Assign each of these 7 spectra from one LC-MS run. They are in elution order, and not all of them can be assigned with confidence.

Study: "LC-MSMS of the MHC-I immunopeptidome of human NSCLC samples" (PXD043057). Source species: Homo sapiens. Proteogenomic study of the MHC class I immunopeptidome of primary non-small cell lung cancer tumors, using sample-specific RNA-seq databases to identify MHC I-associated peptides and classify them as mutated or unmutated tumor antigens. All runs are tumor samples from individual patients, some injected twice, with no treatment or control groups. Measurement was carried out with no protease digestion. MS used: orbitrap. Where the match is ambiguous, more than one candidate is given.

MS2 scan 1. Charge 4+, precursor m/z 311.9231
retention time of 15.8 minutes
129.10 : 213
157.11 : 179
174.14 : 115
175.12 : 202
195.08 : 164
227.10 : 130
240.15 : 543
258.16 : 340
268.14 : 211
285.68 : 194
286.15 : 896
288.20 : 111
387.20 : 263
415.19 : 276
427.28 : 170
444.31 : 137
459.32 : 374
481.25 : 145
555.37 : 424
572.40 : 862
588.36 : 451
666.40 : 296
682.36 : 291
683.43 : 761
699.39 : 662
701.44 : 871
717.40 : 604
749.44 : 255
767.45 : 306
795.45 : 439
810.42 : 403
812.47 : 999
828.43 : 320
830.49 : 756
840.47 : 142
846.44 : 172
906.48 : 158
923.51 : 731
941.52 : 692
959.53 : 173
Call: REEEEKRRL, 99%
Theoretical neutral mass: 1243.6633 Da | Matched intensity: 51% | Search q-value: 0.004
Fragment assignments:
129.10 : 213 ?
157.11 : 179 ?
174.14 : 115 ?
175.12 : 202 ?
195.08 : 164 ?
227.10 : 130 ?
240.15 : 543 ?
258.16 : 340 a2
268.14 : 211 b2-H2O
285.68 : 194 ?
286.15 : 896 b2
288.20 : 111 y2
387.20 : 263 a3
415.19 : 276 b3
427.28 : 170 y3-NH3
444.31 : 137 y3
459.32 : 374 ?
481.25 : 145 ?
555.37 : 424 y4-NH3
572.40 : 862 y4
588.36 : 451 ?
666.40 : 296 ?
682.36 : 291 ?
683.43 : 761 y5-H2O
699.39 : 662 ?
701.44 : 871 y5
717.40 : 604 ?
749.44 : 255 ?
767.45 : 306 ?
795.45 : 439 ?
810.42 : 403 ?
812.47 : 999 y6-H2O
828.43 : 320 ?
830.49 : 756 y6
840.47 : 142 ?
846.44 : 172 ?
906.48 : 158 ?
923.51 : 731 ?
941.52 : 692 y7-H2O
959.53 : 173 y7

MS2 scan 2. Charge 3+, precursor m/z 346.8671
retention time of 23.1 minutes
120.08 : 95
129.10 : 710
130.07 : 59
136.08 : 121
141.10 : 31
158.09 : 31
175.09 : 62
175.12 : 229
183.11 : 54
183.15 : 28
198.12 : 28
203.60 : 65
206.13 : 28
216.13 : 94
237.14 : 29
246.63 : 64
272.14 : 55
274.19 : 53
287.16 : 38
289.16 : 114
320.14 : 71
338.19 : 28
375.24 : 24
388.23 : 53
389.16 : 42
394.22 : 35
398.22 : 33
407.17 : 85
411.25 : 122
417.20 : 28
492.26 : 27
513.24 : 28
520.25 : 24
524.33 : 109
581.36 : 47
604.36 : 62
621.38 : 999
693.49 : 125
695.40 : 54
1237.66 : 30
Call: MASKPLHVR, 99%
Theoretical neutral mass: 1037.5804 Da | Matched intensity: 47% | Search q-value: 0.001
Fragment assignments:
120.08 : 95 ?
129.10 : 710 ?
130.07 : 59 ?
136.08 : 121 ?
141.10 : 31 ?
158.09 : 31 y1-NH3
175.09 : 62 a2
175.12 : 229 y1
183.11 : 54 ?
183.15 : 28 ?
198.12 : 28 SK-H2O internal
203.60 : 65 ?
206.13 : 28 y3 2+
216.13 : 94 SK internal
237.14 : 29 HV internal
246.63 : 64 ?
272.14 : 55 ?
274.19 : 53 y2
287.16 : 38 ?
289.16 : 114 ?
320.14 : 71 ?
338.19 : 28 ?
375.24 : 24 y6 2+
388.23 : 53 ?
389.16 : 42 ?
394.22 : 35 y3-NH3
398.22 : 33 ?
407.17 : 85 ?
411.25 : 122 y3
417.20 : 28 ?
492.26 : 27 ?
513.24 : 28 ?
520.25 : 24 ?
524.33 : 109 y4
581.36 : 47 ?
604.36 : 62 y5-NH3
621.38 : 999 y5
693.49 : 125 ?
695.40 : 54 ?
1237.66 : 30 ?

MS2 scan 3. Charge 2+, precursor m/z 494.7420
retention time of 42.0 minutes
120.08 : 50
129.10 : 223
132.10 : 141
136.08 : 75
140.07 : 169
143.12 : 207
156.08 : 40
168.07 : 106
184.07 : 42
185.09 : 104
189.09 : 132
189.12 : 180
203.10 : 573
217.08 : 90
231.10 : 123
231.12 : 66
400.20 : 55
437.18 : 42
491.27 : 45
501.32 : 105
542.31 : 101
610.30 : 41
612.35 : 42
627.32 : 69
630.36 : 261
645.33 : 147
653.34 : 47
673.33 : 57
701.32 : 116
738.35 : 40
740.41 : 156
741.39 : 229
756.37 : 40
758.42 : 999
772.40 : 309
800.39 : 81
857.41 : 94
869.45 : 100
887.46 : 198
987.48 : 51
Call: STTEAVHML, 90%
Theoretical neutral mass: 987.4695 Da | Matched intensity: 7% | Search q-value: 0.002
Fragment assignments:
120.08 : 50 ?
129.10 : 223 ?
132.10 : 141 y1
136.08 : 75 ?
140.07 : 169 ?
143.12 : 207 ?
156.08 : 40 ?
168.07 : 106 ?
184.07 : 42 ?
185.09 : 104 ?
189.09 : 132 b2
189.12 : 180 ?
203.10 : 573 ?
217.08 : 90 ?
231.10 : 123 ?
231.12 : 66 ?
400.20 : 55 y3
437.18 : 42 ?
491.27 : 45 ?
501.32 : 105 ?
542.31 : 101 ?
610.30 : 41 ?
612.35 : 42 ?
627.32 : 69 ?
630.36 : 261 ?
645.33 : 147 ?
653.34 : 47 ?
673.33 : 57 ?
701.32 : 116 ?
738.35 : 40 ?
740.41 : 156 ?
741.39 : 229 ?
756.37 : 40 ?
758.42 : 999 ?
772.40 : 309 ?
800.39 : 81 y7
857.41 : 94 ?
869.45 : 100 ?
887.46 : 198 ?
987.48 : 51 ?

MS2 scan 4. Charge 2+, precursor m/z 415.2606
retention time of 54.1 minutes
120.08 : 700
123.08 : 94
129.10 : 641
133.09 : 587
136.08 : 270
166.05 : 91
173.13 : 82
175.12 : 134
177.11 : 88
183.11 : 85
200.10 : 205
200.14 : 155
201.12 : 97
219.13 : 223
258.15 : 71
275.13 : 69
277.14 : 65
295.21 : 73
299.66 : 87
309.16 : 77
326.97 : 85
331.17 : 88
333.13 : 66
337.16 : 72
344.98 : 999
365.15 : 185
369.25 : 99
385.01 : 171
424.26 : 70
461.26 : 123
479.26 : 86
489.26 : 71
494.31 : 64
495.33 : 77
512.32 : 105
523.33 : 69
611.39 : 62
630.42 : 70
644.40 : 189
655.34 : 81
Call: AQAKLVTV, 50%; or AKAQIVVT, 10%
The fragments do not clearly separate these candidates.
Fragment assignments for the leading candidate:
120.08 : 700 ?
123.08 : 94 ?
129.10 : 641 ?
133.09 : 587 ?
136.08 : 270 ?
166.05 : 91 ?
173.13 : 82 ?
175.12 : 134 ?
177.11 : 88 ?
183.11 : 85 ?
200.10 : 205 b2
200.14 : 155 ?
201.12 : 97 y2-H2O
219.13 : 223 y2
258.15 : 71 ?
275.13 : 69 ?
277.14 : 65 ?
295.21 : 73 ?
299.66 : 87 ?
309.16 : 77 ?
326.97 : 85 ?
331.17 : 88 ?
333.13 : 66 ?
337.16 : 72 ?
344.98 : 999 ?
365.15 : 185 ?
369.25 : 99 ?
385.01 : 171 ?
424.26 : 70 ?
461.26 : 123 ?
479.26 : 86 ?
489.26 : 71 ?
494.31 : 64 b5-H2O
495.33 : 77 ?
512.32 : 105 b5
523.33 : 69 ?
611.39 : 62 b6
630.42 : 70 y6
644.40 : 189 ?
655.34 : 81 ?

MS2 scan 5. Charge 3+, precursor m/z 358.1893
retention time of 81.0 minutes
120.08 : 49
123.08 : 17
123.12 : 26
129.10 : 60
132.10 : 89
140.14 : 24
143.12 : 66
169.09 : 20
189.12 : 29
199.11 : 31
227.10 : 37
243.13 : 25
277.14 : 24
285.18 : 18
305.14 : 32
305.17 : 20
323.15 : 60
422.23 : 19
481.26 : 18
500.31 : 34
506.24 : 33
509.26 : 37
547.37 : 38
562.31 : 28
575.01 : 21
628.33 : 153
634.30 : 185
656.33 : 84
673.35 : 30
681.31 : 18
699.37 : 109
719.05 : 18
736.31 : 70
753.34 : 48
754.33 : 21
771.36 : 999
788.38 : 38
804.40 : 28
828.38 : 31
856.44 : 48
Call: HQRSFDIGI, 99%
Theoretical neutral mass: 1071.5461 Da | Matched intensity: 58% | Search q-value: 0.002
Fragment assignments:
120.08 : 49 immonium F
123.08 : 17 ?
123.12 : 26 ?
129.10 : 60 ?
132.10 : 89 y1
140.14 : 24 ?
143.12 : 66 ?
169.09 : 20 ?
189.12 : 29 y2
199.11 : 31 ?
227.10 : 37 ?
243.13 : 25 ?
277.14 : 24 ?
285.18 : 18 ?
305.14 : 32 ?
305.17 : 20 ?
323.15 : 60 ?
422.23 : 19 b3
481.26 : 18 a4
500.31 : 34 ?
506.24 : 33 RSFD internal
509.26 : 37 b4
547.37 : 38 ?
562.31 : 28 ?
575.01 : 21 ?
628.33 : 153 a5
634.30 : 185 ?
656.33 : 84 b5
673.35 : 30 ?
681.31 : 18 ?
699.37 : 109 ?
719.05 : 18 ?
736.31 : 70 ?
753.34 : 48 b6-H2O
754.33 : 21 b6-NH3
771.36 : 999 b6
788.38 : 38 ?
804.40 : 28 ?
828.38 : 31 ?
856.44 : 48 ?

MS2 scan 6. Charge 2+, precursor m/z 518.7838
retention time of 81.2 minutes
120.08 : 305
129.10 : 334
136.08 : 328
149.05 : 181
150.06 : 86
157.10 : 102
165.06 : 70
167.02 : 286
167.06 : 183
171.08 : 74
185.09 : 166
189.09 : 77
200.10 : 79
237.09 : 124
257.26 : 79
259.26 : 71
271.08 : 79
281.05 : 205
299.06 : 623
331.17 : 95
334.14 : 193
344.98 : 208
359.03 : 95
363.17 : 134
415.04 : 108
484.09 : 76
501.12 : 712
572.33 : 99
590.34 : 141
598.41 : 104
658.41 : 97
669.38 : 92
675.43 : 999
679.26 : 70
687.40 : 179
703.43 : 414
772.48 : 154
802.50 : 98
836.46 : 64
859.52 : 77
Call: KARFSIPSM, 99%
Theoretical neutral mass: 1035.5535 Da | Matched intensity: 31% | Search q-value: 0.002
Fragment assignments:
120.08 : 305 immonium F
129.10 : 334 ?
136.08 : 328 ?
149.05 : 181 ?
150.06 : 86 y1
157.10 : 102 ?
165.06 : 70 ?
167.02 : 286 ?
167.06 : 183 ?
171.08 : 74 ?
185.09 : 166 ?
189.09 : 77 ?
200.10 : 79 ?
237.09 : 124 y2
257.26 : 79 ?
259.26 : 71 ?
271.08 : 79 ?
281.05 : 205 ?
299.06 : 623 ?
331.17 : 95 ?
334.14 : 193 y3
344.98 : 208 ?
359.03 : 95 ?
363.17 : 134 ?
415.04 : 108 ?
484.09 : 76 ?
501.12 : 712 ?
572.33 : 99 b5-H2O
590.34 : 141 b5
598.41 : 104 ?
658.41 : 97 ?
669.38 : 92 ?
675.43 : 999 a6
679.26 : 70 ?
687.40 : 179 ?
703.43 : 414 b6
772.48 : 154 ?
802.50 : 98 ?
836.46 : 64 ?
859.52 : 77 ?

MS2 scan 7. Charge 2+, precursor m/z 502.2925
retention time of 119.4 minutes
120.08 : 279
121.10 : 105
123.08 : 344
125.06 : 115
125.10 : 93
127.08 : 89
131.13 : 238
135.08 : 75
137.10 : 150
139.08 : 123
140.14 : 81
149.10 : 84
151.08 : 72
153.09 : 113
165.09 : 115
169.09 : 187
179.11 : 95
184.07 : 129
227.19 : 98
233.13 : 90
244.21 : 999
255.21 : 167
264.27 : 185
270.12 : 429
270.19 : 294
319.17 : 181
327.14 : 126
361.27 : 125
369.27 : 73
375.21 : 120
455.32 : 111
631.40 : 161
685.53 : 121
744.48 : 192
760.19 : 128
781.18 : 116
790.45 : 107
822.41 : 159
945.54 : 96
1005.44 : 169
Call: MQIMVRLI, 90%
Theoretical neutral mass: 1002.5718 Da | Matched intensity: 5% | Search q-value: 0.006
Fragment assignments:
120.08 : 279 ?
121.10 : 105 ?
123.08 : 344 ?
125.06 : 115 ?
125.10 : 93 ?
127.08 : 89 ?
131.13 : 238 ?
135.08 : 75 ?
137.10 : 150 ?
139.08 : 123 ?
140.14 : 81 ?
149.10 : 84 ?
151.08 : 72 ?
153.09 : 113 ?
165.09 : 115 ?
169.09 : 187 ?
179.11 : 95 ?
184.07 : 129 ?
227.19 : 98 ?
233.13 : 90 ?
244.21 : 999 ?
255.21 : 167 ?
264.27 : 185 ?
270.12 : 429 ?
270.19 : 294 ?
319.17 : 181 ?
327.14 : 126 ?
361.27 : 125 ?
369.27 : 73 ?
375.21 : 120 ?
455.32 : 111 ?
631.40 : 161 y5
685.53 : 121 ?
744.48 : 192 y6
760.19 : 128 ?
781.18 : 116 ?
790.45 : 107 ?
822.41 : 159 ?
945.54 : 96 ?
1005.44 : 169 ?